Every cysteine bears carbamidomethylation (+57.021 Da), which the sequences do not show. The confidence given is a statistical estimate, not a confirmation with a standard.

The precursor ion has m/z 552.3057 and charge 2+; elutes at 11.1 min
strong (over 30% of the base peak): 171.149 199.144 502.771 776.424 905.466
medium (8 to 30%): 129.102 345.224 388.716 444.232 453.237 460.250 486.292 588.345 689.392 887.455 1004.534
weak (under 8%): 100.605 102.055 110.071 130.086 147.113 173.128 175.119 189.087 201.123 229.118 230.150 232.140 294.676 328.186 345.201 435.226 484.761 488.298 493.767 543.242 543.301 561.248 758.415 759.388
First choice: VVESTKDLGR (confident)
Mods: none | Chemical formula: C46H82N14O17 | Calculated mass: 1102.5982 Da | Mass error: -1.3 ppm | Share of listed intensity explained: 92% | Bonds covered: 9 of 9 | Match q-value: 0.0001 | Protein match: Spectrin beta chain, erythrocytic (SPTB, P11277) | Order taken from the database: none
Fragment matches:
905.466 y8
171.149 a2
776.424 y7
199.144 b2
502.771 y9(2+)
345.224 y3
453.237 y8(2+)
444.232 y8-18(2+)
388.716 y7(2+)
689.392 y6
460.250 y4
887.455 y8-18
588.345 y5
1004.534 y9
229.118 int VE
175.119 y1
759.388 b7
328.186 b3
201.123 int VE-28
543.301 prec-18(2+)
232.140 y2
493.767 y9-18(2+)
345.201 y6(2+)
294.676 y5(2+)
102.055 imm E
758.415 y7-18
189.087 int ST
230.150 int TK

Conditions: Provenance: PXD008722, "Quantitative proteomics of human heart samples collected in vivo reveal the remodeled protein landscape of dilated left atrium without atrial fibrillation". Sample from Homo sapiens. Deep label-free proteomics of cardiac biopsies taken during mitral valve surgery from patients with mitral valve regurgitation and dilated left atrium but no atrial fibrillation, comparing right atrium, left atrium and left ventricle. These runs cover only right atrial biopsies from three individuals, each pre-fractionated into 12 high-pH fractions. Sample details: material: right atrium biopsy; clinical group: mitral valve regurgitation; fraction: 9. The protein sample was treated with trypsin for digestion. The mass spectrometer used was Q Exactive, with HCD as the fragmentation method.